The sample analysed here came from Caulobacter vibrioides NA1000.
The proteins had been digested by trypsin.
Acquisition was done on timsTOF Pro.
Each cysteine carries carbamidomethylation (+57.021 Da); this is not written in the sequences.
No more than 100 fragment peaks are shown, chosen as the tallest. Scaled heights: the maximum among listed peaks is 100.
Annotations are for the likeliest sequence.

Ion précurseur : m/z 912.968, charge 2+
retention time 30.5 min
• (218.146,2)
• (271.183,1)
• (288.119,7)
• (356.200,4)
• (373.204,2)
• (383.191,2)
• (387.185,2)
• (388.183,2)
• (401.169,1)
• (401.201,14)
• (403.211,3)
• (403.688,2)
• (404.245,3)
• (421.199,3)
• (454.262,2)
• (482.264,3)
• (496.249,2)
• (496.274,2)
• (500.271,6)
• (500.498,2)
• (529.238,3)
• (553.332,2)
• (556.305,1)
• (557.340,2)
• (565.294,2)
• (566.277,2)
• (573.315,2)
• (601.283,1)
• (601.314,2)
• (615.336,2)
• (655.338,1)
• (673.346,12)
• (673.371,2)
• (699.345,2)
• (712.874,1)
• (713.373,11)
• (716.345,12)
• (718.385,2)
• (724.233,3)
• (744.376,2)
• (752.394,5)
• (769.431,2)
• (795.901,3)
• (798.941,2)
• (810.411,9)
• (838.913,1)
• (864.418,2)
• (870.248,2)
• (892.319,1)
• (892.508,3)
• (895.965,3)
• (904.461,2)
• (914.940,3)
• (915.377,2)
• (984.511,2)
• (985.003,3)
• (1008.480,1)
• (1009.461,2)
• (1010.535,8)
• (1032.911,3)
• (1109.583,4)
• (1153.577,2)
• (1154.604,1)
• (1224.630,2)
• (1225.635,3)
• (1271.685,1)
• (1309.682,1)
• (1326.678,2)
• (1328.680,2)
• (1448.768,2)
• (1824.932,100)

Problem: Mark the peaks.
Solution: {"y2": 218.146, "y4": 404.245, "y7": 673.346, "y8": 810.411, "y10": 1010.535, "y11": 1109.583, "y12": 1224.630, "y14++": 712.874, "b3": 288.119, "b4": 401.201, "b5": 500.271, "b6": 601.314, "b7": 716.345, "y7-H2O": 655.338, "b4-H2O": 383.191, "b5-H2O": 482.264, "precursor-NH3++": 904.461, "precursor": 1824.932}

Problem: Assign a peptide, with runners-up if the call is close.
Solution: TEGIVTDVVTHPDGSVAK
P(correct): 0.99

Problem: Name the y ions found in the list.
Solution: y2, y4, y7, y8, y10, y11, y12 and y14.

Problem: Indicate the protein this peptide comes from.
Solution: Tryptophan halogenase superfamily protein (CCNA_01023, A0A0H3C756), residues 186 to 203.

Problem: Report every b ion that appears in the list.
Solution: b3, b4, b5, b6 and b7.

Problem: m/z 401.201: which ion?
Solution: The signal at m/z 401.201 corresponds to b4, namely the first 4 residues (TEGI), charge 1+.